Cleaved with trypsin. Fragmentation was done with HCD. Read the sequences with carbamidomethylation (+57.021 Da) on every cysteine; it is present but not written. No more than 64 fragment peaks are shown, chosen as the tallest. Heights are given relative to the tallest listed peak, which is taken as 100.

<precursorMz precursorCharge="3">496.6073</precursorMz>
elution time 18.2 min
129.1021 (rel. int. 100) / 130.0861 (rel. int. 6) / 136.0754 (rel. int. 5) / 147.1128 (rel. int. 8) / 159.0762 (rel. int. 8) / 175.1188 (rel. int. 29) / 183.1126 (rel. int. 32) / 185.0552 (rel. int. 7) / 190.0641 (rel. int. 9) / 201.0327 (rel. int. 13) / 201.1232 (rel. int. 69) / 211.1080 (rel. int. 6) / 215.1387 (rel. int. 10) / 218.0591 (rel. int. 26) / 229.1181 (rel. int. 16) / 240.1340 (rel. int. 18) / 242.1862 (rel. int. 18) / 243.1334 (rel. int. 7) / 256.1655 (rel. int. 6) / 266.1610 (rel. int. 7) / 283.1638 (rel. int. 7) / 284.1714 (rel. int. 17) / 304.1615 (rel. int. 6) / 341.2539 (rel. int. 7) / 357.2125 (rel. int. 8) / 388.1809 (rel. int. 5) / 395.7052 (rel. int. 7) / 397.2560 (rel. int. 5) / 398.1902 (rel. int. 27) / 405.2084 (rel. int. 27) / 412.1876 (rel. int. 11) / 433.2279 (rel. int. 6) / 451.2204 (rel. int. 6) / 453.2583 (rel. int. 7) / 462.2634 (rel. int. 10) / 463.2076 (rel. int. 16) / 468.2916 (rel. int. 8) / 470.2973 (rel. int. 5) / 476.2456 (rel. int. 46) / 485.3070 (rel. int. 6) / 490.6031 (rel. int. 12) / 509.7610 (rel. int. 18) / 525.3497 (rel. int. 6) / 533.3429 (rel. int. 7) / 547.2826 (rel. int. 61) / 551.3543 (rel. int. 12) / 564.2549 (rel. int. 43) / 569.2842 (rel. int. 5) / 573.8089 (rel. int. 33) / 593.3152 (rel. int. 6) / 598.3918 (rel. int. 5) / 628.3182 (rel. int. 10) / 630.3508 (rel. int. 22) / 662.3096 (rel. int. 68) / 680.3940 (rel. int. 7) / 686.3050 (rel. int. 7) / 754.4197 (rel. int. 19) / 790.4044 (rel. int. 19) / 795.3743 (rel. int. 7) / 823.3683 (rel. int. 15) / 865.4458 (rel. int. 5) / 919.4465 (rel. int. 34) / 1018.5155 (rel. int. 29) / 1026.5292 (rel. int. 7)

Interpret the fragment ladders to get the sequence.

For precursor m/z 496.6073 and charge 3+: neutral mass 1486.800 Da.

The y series is read from the C-terminus and starts from water plus a proton (19.018):
y1 175.1188: +156.1010 = R
y2 304.1615: +129.0427 = E
y3 405.2084: +101.0469 = T
y4 476.2456: +71.0372 = A
y5 547.2826: +71.0370 = A
y6 662.3096: +115.0270 = D
y7 790.4044: +128.0948 = K
y8 919.4465: +129.0421 = E
y9 1018.5155: +99.0690 = V
From the end of the y ladder to the whole peptide (MH+): 469.29 = an unassigned stretch

b ions in order from the N-terminus, measured from a proton (1.007):
b2 229.1181: +228.1108 = a gap, perhaps D + L/I, or E + V, or M + P
b4 470.2973: +241.1792 = a gap, perhaps K + L/I

So far the sequence reads [228.1108][241.1792]VEKDAATER, with masses in place of the unread parts.

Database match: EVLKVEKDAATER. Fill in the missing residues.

228.1108: EV, 228.111 by calculation
241.1792: LK, 241.179 by calculation
The whole peptide comes to 1486.799 Da, against 1486.800 measured.

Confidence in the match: high
Interpreted peaks: y1 (175.1188), y2 (304.1615), y3 (405.2084), y4 (476.2456), y5 (547.2826), y6 (662.3096), y7 (790.4044), y7++ (395.7052), y8 (919.4465), y9 (1018.5155), y9++ (509.7610), y10++ (573.8089), y11++ (630.3508), b2 (229.1181), b4 (470.2973), y3-NH3 (388.1809), y8-H2O++ (451.2204), b2-H2O (211.1080), b5-H2O (551.3543), b6-H2O (680.3940), b8-H2O++ (462.2634), a2 (201.1232), p-H2O+++ (490.6031), internal LK (242.1862), internal VLK (341.2539), internal KVE (357.2125), internal KVEK (485.3070)